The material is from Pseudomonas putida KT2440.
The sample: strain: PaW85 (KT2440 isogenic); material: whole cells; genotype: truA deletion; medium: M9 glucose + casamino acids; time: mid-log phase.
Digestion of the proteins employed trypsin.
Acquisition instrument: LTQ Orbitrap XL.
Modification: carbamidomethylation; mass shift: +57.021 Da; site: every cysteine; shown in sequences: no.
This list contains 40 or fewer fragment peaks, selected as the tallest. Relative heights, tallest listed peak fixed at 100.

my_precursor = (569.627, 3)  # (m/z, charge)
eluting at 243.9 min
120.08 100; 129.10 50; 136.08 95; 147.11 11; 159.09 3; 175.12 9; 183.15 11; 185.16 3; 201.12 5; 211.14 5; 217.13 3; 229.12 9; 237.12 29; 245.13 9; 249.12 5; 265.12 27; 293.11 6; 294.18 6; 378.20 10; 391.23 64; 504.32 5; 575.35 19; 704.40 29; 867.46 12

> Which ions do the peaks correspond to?
immonium F at 120.08, y1-H2O at 129.10, immonium Y at 136.08, y1 at 147.11, internal-LP-CO at 183.15, internal-LP at 211.14, internal-PF-CO at 217.13, a2 at 237.12, internal-PF at 245.13, internal-TF at 249.12, b2 at 265.12, internal-YE at 293.11, y2 at 294.18, b3 at 378.20, y3 at 391.23, y4 at 504.32, y5 at 575.35, y6 at 704.40, y7 at 867.46

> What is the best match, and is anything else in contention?
1) TYLVDTFYEALPFK | very strong, 99%

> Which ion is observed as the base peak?
Ion immonium F is the peak at m/z 120.08: the immonium ion of phenylalanine.

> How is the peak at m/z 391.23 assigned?
Ion: y3. m/z: 391.23. Corresponds to the last 3 residues (PFK), charge 1+.

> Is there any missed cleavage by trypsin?
Zero.

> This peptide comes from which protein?
Cell division protein ZapE (zapE, Q88NA0), residues 73 to 86.